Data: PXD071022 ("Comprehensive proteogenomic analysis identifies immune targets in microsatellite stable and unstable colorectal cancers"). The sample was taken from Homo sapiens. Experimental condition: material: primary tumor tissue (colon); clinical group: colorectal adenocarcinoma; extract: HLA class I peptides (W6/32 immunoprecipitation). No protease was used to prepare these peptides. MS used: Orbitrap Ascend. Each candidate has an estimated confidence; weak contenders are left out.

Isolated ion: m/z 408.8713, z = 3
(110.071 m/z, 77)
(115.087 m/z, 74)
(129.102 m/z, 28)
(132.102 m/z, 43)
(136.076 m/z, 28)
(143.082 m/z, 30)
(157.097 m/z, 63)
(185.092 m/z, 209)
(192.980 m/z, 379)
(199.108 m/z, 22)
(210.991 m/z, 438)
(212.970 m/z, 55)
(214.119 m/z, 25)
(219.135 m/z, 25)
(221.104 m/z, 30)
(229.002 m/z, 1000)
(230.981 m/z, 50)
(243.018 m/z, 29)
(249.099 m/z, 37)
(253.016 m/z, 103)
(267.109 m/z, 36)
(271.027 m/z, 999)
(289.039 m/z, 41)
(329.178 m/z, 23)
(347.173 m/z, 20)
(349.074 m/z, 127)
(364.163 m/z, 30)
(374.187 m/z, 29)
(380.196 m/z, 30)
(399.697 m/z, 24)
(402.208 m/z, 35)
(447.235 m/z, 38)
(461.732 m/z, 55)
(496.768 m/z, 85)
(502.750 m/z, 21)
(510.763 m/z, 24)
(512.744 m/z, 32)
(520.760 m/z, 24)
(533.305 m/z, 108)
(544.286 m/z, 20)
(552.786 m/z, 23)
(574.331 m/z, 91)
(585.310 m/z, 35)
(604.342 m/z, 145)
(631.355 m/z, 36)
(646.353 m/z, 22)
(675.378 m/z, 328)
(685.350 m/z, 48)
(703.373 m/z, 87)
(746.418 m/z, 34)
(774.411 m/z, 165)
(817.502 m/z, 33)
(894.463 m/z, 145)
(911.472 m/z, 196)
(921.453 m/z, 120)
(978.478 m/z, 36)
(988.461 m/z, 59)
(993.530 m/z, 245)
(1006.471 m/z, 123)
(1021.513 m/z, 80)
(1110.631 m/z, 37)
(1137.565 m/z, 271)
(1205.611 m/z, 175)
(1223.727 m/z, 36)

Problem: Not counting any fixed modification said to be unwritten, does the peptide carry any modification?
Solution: No reportable modification.

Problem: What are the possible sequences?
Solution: SPEHAEARQSL (0.99)

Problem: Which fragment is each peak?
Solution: imm H (110.071), y1 (132.102), a2 (157.097), b2 (185.092), y2 (219.135), y3-H2O (329.178), internal PEH (364.163), y8-H2O 2+ (447.235), y9 2+ (520.760), y5 (574.331), y6 (703.373), y7 (774.411), y8 (911.472), a9 (978.478), b9-H2O (988.461), b9 (1006.471), y10 (1137.565)

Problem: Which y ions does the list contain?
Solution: y1, y2, y5, y6, y7, y8, y9 and y10.

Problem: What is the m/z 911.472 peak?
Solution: Assignment for m/z 911.472: y8, i.e. the last 8 residues (HAEARQSL), charge 1+.